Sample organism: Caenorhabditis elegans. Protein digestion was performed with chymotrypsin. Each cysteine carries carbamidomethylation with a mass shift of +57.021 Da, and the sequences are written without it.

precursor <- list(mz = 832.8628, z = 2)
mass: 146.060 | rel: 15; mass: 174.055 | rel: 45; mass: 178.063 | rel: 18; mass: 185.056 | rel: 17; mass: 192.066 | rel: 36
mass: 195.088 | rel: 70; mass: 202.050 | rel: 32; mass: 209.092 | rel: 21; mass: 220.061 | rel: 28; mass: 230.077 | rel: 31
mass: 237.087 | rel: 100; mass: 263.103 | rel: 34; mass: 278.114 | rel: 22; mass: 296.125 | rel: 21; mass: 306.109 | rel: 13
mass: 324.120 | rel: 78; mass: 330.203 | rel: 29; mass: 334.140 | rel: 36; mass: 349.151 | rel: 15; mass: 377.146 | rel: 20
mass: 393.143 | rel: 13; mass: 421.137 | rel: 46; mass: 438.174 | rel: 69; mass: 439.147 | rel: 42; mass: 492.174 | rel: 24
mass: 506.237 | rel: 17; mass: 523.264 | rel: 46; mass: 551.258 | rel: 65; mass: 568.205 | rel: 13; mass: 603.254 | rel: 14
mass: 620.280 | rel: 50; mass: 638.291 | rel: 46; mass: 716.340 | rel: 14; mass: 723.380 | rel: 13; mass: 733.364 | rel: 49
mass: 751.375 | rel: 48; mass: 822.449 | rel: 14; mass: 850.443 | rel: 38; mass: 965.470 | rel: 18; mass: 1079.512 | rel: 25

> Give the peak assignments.
237.087 -> y1; 324.120 -> y2; 439.147 -> y3; 195.088 -> b2; 438.174 -> b4; 551.258 -> b5; 638.291 -> b6; 751.375 -> b7; 850.443 -> b8; 965.470 -> b9; 1079.512 -> b11; 306.109 -> y2-H2O; 421.137 -> y3-H2O; 568.205 -> y4-H2O; 620.280 -> b6-H2O; 733.364 -> b7-H2O; 523.264 -> a5; 723.380 -> a7; 822.449 -> a8; 230.077 -> internal DGG; 263.103 -> internal FD; 377.146 -> internal DGGF

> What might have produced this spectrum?
GHENISLVDGGFDSW[+31.9898], probable, 90%

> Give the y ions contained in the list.
y1, y2 and y3.

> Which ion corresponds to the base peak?
The peak at m/z 237.087 is y1: the last residue (W), charge 1+.

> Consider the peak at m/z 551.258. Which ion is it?
The identity of the m/z 551.258 peak is b5: the first 5 residues (GHENI), charge 1+.

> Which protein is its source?
Putative thiosulfate sulfurtransferase mpst-1 (mpst-1, O17730), residues 139 to 153.